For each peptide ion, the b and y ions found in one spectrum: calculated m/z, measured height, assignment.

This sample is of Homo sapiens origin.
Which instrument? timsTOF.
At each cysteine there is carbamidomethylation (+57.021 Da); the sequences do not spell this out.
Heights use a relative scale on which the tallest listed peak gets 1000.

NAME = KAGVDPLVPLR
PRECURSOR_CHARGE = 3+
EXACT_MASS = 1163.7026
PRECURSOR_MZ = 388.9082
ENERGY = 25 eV
| MZ | INTENSITY | Annotation |
| --- | --- | --- |
| 284.658 | 522 | b6^2+ |
| 288.203 | 426 | y2 |
| 356.229 | 119 | b4 |
| 385.256 | 1000 | y3 |
| 471.256 | 594 | b5 |
| 484.324 | 306 | y4 |
| 568.309 | 374 | b6 |
| 597.408 | 271 | y5 |
| 681.393 | 342 | b7 |
| 694.461 | 352 | y6 |
| 780.461 | 135 | b8 |

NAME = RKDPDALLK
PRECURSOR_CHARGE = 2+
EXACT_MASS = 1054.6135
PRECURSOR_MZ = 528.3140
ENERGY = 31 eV
| MZ | INTENSITY | Annotation |
| --- | --- | --- |
| 285.203 | 980 | b2 |
| 400.230 | 689 | b3 |
| 444.318 | 476 | y4 |
| 497.283 | 1000 | b4 |
| 559.345 | 427 | y5 |
| 612.310 | 466 | b5 |
| 656.398 | 583 | y6 |
| 683.347 | 748 | b6 |
| 771.425 | 738 | y7 |
| 796.431 | 505 | b7 |
| 899.520 | 670 | y8 |
| 909.515 | 485 | b8 |

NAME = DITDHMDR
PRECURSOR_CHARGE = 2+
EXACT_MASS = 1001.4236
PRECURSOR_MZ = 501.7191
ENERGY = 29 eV
| MZ | INTENSITY | Annotation |
| --- | --- | --- |
| 229.118 | 372 | b2 |
| 330.166 | 142 | b3 |
| 421.186 | 181 | y3 |
| 558.245 | 1000 | y4 |
| 582.252 | 240 | b5 |
| 673.272 | 194 | y5 |
| 713.292 | 133 | b6 |
| 774.320 | 793 | y6 |
| 828.319 | 240 | b7 |

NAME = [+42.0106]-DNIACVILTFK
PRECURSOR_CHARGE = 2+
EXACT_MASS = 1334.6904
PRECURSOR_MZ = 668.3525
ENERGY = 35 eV
| MZ | INTENSITY | Annotation |
| --- | --- | --- |
| 272.088 | 472 | b2 |
| 294.181 | 297 | y2 |
| 385.172 | 297 | b3 |
| 395.229 | 154 | y3 |
| 456.209 | 159 | b4 |
| 508.313 | 138 | y4 |
| 616.240 | 390 | b5 |
| 621.397 | 164 | y5 |
| 715.308 | 226 | b6 |
| 720.465 | 472 | y6 |
| 828.392 | 256 | b7 |
| 880.496 | 749 | y7 |
| 951.533 | 1000 | y8 |
| 1064.617 | 774 | y9 |

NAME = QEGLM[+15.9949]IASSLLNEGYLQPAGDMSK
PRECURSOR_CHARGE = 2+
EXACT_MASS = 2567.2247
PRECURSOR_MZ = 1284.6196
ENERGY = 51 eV
| MZ | INTENSITY | Annotation |
| --- | --- | --- |
| 575.249 | 732 | b5 |
| 705.324 | 378 | y7 |
| 833.382 | 504 | y8 |
| 946.466 | 756 | y9 |
| 1166.551 | 1000 | y11 |

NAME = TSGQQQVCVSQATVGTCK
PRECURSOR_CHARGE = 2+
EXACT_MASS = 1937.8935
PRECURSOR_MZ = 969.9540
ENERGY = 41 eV
| MZ | INTENSITY | Annotation |
| --- | --- | --- |
| 465.213 | 667 | y4 |
| 502.226 | 492 | b5 |
| 564.281 | 394 | y5 |
| 665.329 | 1000 | y6 |
| 729.353 | 364 | b7 |
| 889.383 | 470 | b8 |
| 1210.555 | 311 | y11 |

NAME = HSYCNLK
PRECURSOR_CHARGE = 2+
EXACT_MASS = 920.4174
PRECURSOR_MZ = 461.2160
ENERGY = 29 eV
| MZ | INTENSITY | Annotation |
| --- | --- | --- |
| 225.098 | 304 | b2 |
| 260.197 | 368 | y2 |
| 374.240 | 170 | y3 |
| 388.162 | 559 | b3 |
| 534.270 | 591 | y4 |
| 548.192 | 583 | b4 |
| 662.235 | 1000 | b5 |
| 697.334 | 1000 | y5 |
| 775.319 | 324 | b6 |
| 784.366 | 615 | y6 |

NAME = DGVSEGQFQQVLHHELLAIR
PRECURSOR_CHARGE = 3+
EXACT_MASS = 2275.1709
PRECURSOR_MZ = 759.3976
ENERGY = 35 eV
| MZ | INTENSITY | Annotation |
| --- | --- | --- |
| 272.124 | 176 | b3 |
| 359.156 | 309 | b4 |
| 359.240 | 69 | y3 |
| 426.259 | 155 | y7^2+ |
| 472.324 | 116 | y4 |
| 488.199 | 187 | b5 |
| 494.788 | 215 | y8^2+ |
| 545.220 | 169 | b6 |
| 551.330 | 161 | y9^2+ |
| 585.408 | 133 | y5 |
| 600.864 | 81 | y10^2+ |
| 664.893 | 294 | y11^2+ |
| 673.279 | 73 | b7 |
| 714.451 | 163 | y6 |
| 728.923 | 315 | y12^2+ |
| 802.457 | 648 | y13^2+ |
| 820.347 | 62 | b8 |
| 851.510 | 81 | y7 |
| 866.486 | 391 | y14^2+ |
| 894.997 | 354 | y15^2+ |
| 948.406 | 169 | b9 |
| 959.476 | 107 | b17^2+ |
| 959.518 | 122 | y16^2+ |
| 988.569 | 309 | y8 |
| 994.995 | 170 | b18^2+ |
| 1003.034 | 1000 | y17^2+ |
| 1051.537 | 170 | b19^2+ |
| 1052.568 | 229 | y18^2+ |
| 1101.653 | 62 | y9 |
| 1175.533 | 133 | b11 |
| 1200.721 | 176 | y10 |
| 1288.617 | 105 | b12 |

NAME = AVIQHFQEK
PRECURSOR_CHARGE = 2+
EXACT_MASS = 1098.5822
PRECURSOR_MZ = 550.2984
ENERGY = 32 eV
| MZ | INTENSITY | Annotation |
| --- | --- | --- |
| 276.155 | 322 | y2 |
| 284.197 | 318 | b3 |
| 404.214 | 355 | y3 |
| 549.314 | 446 | b5 |
| 551.282 | 834 | y4 |
| 688.341 | 555 | y5 |
| 696.383 | 275 | b6 |
| 816.400 | 555 | y6 |
| 824.441 | 213 | b7 |
| 929.484 | 1000 | y7 |
| 953.484 | 450 | b8 |